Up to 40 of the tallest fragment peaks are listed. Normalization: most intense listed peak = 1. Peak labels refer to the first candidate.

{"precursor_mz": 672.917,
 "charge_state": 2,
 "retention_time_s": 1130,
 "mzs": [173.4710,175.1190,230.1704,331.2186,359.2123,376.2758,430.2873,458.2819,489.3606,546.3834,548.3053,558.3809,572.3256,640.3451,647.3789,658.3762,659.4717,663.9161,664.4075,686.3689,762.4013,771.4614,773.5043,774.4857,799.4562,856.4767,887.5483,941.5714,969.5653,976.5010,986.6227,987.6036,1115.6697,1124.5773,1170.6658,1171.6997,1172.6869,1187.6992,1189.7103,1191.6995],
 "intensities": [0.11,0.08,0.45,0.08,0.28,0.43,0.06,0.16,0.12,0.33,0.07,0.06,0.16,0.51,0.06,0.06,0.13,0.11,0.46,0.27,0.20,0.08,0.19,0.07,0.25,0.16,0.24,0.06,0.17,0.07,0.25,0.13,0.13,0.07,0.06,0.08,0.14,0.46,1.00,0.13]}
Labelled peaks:
  376.2758 y1 +K[TMT6plex]
  489.3606 y2 +L
  546.3834 y3 +G
  659.4717 y4 +L
  773.5043 y5 +N
  887.5483 y6 +N
  986.6227 y7 +V
  359.2123 b1 +[TMT6plex]-E
  458.2819 b2 +V
  572.3256 b3 +N
  686.3689 b4 +N
  799.4562 b5 +L
  856.4767 b6 +G
  969.5653 b7 +L
  331.2186 a1
  430.2873 a2
  658.3762 a4
  771.4614 a5
  663.9161 precursor-H2O^2+
  664.4075 precursor-NH3^2+
  230.1704 cleaved tag
Suggested sequence: [TMT6plex]-EVNNLGLK[TMT6plex], probability 99%
PTMs: a TMT 6/10/11-plex tag on the N-terminus and a TMT 6/10/11-plex tag on K8 | Chemical formula: C54[13C]8H107N13[15N]2O17 | Theoretical neutral mass: 1343.8178 Da | Intensity explained: 56% | Bond coverage: 7 of 7 | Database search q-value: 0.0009 | Taxon: Chlamydomonas reinhardtii | Measured neutral mass: 1343.819 Da

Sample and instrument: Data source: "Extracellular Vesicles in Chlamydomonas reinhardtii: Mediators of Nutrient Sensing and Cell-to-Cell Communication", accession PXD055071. The sample analysed here came from Chlamydomonas reinhardtii. Sample details: material: extracellular vesicles from culture medium. Digest: trypsin. The peptide ions were fragmented by HCD; the mass spectrometer was Orbitrap Fusion.